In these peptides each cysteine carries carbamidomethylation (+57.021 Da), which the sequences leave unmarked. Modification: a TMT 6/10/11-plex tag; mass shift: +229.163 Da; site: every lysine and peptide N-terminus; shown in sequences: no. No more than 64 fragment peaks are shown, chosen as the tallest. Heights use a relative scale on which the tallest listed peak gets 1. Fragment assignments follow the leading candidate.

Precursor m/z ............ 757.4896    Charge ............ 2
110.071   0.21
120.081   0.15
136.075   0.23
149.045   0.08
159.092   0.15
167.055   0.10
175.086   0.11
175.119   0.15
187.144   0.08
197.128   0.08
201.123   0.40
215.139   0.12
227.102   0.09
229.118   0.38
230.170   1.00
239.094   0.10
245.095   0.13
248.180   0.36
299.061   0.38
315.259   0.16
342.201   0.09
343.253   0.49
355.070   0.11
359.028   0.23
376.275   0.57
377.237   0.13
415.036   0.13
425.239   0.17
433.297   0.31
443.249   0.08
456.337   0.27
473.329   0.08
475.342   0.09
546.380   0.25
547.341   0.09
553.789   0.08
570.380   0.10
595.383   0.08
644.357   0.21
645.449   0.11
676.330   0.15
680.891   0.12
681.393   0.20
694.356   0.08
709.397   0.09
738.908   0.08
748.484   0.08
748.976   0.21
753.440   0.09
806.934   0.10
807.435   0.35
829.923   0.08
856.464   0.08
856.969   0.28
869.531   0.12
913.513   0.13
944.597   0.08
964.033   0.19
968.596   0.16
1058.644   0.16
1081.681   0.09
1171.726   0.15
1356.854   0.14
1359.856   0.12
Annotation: y1 = 376.275; y2 = 433.297; y3 = 546.380; y4 = 645.449; y7 = 944.597; y8 = 1058.644; y9 = 1171.726; b1 = 343.253; b2 = 456.337; b3 = 570.380; b6 = 869.531; b7 = 968.596; b8 = 1081.681; a1 = 315.259; precursor-H2O++ = 748.484; precursor-NH3++ = 748.976; int. ELV = 342.201; tag ion = 230.170
Best hit: LINGELVLGK
Assignment confidence: almost certain
Lower-ranked matches: none found
Molecular formula: C64[13C]8H126N14[15N]2O18; Precursor mass error: +0.1 ppm; Explained intensity: 38%; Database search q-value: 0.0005; Protein match: Uncharacterized protein (DQK91_02230, A0A6P1ZN31); Position in protein: 10-19; Taxon: Oceanidesulfovibrio marinus; Stretches of unproven order: G4-L6

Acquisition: Sample from Oceanidesulfovibrio marinus. Conditions of this sample: run type: fraction series; strain: CS1; material: cells. For digestion, trypsin was used. Data were collected with HCD fragmentation on Q Exactive Plus.